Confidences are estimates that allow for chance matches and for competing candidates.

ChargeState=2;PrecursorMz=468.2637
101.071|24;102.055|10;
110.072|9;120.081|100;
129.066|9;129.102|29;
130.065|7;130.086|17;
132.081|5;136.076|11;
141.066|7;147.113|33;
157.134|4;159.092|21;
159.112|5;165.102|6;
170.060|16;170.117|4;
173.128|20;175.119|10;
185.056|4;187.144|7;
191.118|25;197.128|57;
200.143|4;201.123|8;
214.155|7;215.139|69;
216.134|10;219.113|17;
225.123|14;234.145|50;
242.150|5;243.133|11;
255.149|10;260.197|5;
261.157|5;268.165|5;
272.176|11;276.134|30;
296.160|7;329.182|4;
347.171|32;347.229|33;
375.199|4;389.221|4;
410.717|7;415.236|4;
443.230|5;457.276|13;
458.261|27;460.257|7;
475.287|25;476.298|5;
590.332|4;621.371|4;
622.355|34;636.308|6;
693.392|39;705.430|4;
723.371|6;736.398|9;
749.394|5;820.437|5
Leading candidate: ELAFQISK
P(correct): 0.99
Also possible: none
Modifications: none; Chemical formula: C43H70N10O13; Calculated monoisotopic mass: 934.5124 Da; Precursor mass error: +0.5 ppm; Bond coverage: 6 of 7; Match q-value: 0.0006; Protein match: ATP-dependent RNA helicase WM6 (Hel25E, Q27268); Residues: 121-128; Taxon: Drosophila melanogaster; Order not shown by the fragments: E1-L2
Fragment matches: y1 (147.11), y2 (234.15), y3 (347.23), y4 (475.29), y5 (622.36), y6 (693.39), b2 (243.13), y1-H2O (129.10), y1-NH3 (130.09), y2-H2O (216.13), y4-H2O (457.28), y4-NH3 (458.26), b2-H2O (225.12), b3-H2O (296.16), b4-H2O (443.23), a1 (102.06), a2 (215.14), internal IS-CO (173.13), internal AF-CO (191.12), internal IS (201.12), internal QI-CO (214.16), internal AF (219.11), internal QI (242.15), internal FQ (276.13), internal QIS (329.18), internal AFQ (347.17), internal FQI (389.22), internal LAFQ (460.26), Imm-Q (101.07), Imm-F (120.08)

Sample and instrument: The sample derives from Drosophila melanogaster. The peptides result from digestion with trypsin. Mass spectrometer: Q Exactive. Fragmentation method: HCD.